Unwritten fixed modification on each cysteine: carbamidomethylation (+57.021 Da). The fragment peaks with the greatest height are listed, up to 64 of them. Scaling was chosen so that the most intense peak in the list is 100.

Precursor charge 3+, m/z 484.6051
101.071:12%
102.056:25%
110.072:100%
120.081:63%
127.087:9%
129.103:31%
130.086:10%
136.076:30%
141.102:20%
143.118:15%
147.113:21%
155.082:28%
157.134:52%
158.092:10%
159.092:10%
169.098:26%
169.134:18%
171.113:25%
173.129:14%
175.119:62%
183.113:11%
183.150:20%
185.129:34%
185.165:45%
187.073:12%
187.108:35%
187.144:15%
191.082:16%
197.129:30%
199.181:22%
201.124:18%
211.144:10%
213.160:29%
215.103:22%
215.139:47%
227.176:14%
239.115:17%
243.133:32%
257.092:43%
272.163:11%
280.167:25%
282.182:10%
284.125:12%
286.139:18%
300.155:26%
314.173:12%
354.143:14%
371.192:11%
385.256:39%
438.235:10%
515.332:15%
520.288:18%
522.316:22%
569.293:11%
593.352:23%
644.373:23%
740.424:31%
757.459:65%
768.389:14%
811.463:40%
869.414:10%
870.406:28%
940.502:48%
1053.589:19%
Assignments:
102.056: Imm-E
110.072: Imm-H
120.081: Imm-F
157.134: a2
158.092: y1-NH3
175.119: y1
185.129: b2
272.163: a3
286.139: int(ADV)
300.155: b3
314.173: int(LEA)
385.256: y3
522.316: y4
593.352: y5
740.424: y6
811.463: y7
940.502: y8
1053.589: y9
Suggested sequence: LADVLEAFAHPIR
Certainty: 0.99
Modified residues: none; Formula: C67H106N18O18; Monoisotopic mass: 1450.7932 Da; Bonds covered: 10 of 12; Measured neutral mass: 1450.793 Da

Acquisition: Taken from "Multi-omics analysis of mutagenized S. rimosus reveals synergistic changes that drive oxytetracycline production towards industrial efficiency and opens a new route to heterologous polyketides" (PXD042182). The sample was prepared from Streptomyces rimosus subsp. rimosus. Sample details: material: cells. Digestion protease: trypsin. Mass spectrometer used: Q Exactive HF. Processing: isotope clusters collapsed and converted to charge 1; other peaks left as measured.